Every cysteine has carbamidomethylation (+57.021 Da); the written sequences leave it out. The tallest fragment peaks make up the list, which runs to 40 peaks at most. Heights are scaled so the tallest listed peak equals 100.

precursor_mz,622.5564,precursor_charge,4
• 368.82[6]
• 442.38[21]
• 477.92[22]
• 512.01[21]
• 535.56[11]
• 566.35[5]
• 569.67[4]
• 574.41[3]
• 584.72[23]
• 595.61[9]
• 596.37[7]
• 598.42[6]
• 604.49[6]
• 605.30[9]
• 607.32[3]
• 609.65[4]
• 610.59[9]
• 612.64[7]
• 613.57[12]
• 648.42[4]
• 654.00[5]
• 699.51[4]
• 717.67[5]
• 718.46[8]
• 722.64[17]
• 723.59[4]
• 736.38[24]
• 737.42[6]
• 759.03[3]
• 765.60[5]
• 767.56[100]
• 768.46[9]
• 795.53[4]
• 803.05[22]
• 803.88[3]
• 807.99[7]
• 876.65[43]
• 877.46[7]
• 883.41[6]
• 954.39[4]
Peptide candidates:
  HEAEVGIFAPNIEQMHAIDHTK [90%]
Mods: none
Formula: C109H167N31O34S
Error: -1.9 ppm
Bonds covered: 5 of 21
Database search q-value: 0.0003
Annotated peaks:
368.82 b7++
442.38 b8++
477.92 b9++
512.01 y13+++
535.56 y14+++
566.35 b5
584.72 y15+++
605.30 b6-H2O or y10++
613.57 y5
736.38 b7
737.42 b7 13C
767.56 y13++
803.05 y14++
876.65 y15++
883.41 b8
954.39 b9

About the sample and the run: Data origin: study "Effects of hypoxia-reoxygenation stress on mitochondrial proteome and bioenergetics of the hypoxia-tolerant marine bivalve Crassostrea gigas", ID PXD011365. The sample was prepared from Magallana gigas. The digesting enzyme was trypsin. Fragmentation was done with CID. Fragment tolerance: 0.5 m/z.